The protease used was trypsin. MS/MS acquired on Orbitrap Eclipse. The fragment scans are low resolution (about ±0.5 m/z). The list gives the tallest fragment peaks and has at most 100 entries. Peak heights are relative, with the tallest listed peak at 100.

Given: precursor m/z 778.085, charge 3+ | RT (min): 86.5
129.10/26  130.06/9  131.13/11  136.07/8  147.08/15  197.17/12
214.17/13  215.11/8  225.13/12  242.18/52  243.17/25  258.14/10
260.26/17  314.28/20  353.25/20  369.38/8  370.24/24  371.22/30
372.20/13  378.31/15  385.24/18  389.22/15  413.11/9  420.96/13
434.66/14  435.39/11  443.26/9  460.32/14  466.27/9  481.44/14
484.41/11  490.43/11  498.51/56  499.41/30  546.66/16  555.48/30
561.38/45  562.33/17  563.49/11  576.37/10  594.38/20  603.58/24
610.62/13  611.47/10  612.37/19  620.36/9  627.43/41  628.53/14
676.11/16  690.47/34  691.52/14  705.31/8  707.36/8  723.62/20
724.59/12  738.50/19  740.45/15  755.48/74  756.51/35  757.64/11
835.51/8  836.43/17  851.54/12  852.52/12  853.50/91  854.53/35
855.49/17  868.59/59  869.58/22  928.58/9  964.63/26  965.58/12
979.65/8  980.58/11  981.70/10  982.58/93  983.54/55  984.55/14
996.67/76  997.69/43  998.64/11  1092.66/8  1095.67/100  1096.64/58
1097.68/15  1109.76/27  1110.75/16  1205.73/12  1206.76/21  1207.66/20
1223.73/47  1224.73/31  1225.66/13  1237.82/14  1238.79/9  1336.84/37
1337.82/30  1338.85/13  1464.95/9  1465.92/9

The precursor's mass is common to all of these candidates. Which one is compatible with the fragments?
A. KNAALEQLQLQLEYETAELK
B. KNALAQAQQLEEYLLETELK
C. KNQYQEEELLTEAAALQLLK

A

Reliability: 99%
Ion assignments: 136.07 [immonium Y]; 147.08 [y1]; 260.26 [y2]; 314.28 [b3]; 378.31 [b7 2+]; 385.24 [b4]; 389.22 [y3]; 460.32 [y4]; 498.51 [b5]; 555.48 [b10 2+]; 561.38 [y5]; 562.33 [y5 iso1]; 610.62 [b11-H2O 2+]; 612.37 [y10 2+]; 627.43 [b6]; 628.53 [b6 iso1]; 676.11 [b12 2+]; 690.47 [y6]; 691.52 [y6 iso1]; 738.50 [b7-NH3]; 740.45 [b13 2+]; 755.48 [b7]; 756.51 [b7 iso1]; 835.51 [y7-H2O]; 851.54 [b8-NH3]; 853.50 [y7]; 854.53 [y7 iso1]; 868.59 [b8]; 869.58 [b8 iso1]; 979.65 [b9-NH3]; 982.58 [y8]; 983.54 [y8 iso1]; 996.67 [b9]; 997.69 [b9 iso1]; 1095.67 [y9]; 1096.64 [y9 iso1]; 1109.76 [b10]; 1110.75 [b10 iso1]; 1223.73 [y10]; 1224.73 [y10 iso1]; 1237.82 [b11]; 1238.79 [b11 iso1]; 1336.84 [y11]; 1337.82 [y11 iso1]; 1464.95 [y12]; 1465.92 [y12 iso1]